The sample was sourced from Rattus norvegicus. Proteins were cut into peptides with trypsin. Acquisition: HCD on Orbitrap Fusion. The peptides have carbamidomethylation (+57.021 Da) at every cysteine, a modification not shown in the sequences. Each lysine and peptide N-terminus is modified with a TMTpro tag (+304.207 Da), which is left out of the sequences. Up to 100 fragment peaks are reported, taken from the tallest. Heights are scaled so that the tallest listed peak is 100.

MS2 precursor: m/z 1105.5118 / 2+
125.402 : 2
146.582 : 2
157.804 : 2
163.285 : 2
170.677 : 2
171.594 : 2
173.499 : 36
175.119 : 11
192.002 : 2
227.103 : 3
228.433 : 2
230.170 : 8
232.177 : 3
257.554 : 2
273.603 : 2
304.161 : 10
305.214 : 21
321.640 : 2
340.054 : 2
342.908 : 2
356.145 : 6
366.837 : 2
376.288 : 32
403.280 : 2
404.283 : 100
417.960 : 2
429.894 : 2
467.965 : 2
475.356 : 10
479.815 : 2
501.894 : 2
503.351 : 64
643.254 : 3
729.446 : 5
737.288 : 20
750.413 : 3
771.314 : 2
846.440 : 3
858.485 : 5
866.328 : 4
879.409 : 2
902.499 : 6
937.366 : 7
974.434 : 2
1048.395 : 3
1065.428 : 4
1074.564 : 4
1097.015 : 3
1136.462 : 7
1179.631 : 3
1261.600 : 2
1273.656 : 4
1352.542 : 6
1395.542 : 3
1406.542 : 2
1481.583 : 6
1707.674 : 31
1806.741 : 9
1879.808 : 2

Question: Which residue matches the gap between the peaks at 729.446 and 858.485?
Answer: The gap amounts to 129.039; the matching residue is glutamate (E) at residue mass 129.043.

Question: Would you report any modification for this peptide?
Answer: No.

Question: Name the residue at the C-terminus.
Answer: Arginine (R).

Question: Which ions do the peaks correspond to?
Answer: 175.119 [y1] | 304.161 [y2] | 737.288 [y6] | 866.328 [y7] | 937.366 [y8] | 1065.428 [y9] | 1136.462 [y10] | 1352.542 [y12] | 1481.583 [y13] | 1707.674 [y15] | 1806.741 [y16] | 404.283 [b1] | 503.351 [b2] | 729.446 [b4] | 858.485 [b5] | 1074.564 [b7] | 1273.656 [b9] | 1048.395 [y9-NH3] | 376.288 [a1] | 475.356 [a2] | 227.103 [int(PE)] | 356.145 [int(PEE)] | 643.254 [int(PEESEA)] | 305.214 [whole tag]

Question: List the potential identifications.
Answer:
* VVPEESEAQAEGCSEER [almost certain, 99%]

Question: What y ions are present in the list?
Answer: y1, y2, y6, y7, y8, y9, y10, y12, y13, y15 and y16.

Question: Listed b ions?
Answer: b1, b2, b4, b5, b7 and b9.